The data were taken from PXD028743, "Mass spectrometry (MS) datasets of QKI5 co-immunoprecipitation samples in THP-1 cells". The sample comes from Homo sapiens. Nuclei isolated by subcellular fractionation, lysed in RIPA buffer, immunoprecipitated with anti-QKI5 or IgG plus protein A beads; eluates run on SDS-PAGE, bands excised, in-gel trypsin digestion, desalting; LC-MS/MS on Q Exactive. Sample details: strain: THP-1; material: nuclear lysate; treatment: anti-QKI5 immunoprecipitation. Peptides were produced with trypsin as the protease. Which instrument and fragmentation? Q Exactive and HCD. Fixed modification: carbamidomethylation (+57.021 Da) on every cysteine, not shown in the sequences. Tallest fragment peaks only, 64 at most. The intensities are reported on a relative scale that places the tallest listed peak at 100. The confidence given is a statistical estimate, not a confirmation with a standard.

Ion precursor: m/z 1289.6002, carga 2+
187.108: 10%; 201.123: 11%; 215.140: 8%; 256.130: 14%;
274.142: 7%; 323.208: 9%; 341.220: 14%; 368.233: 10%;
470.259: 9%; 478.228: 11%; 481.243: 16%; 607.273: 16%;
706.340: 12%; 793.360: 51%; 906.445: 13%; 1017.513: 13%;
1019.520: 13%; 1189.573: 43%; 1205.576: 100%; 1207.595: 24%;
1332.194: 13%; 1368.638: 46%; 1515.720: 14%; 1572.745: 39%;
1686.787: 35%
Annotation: 478.228 is y3, 607.273 is y4, 706.340 is y5, 793.360 is y6, 906.445 is y7, 1205.576 is y10, 1368.638 is y11, 1515.720 is y12, 1572.745 is y13, 1686.787 is y14, 187.108 is b2, 274.142 is b3, 256.130 is b3-H2O, 470.259 is b5-H2O, 201.123 is int SL, 215.140 is int LT
Call: SVSLTCMINGFYPSDISVEW(+15.99)EK, probability 75%
Observed mass: 2577.186 Da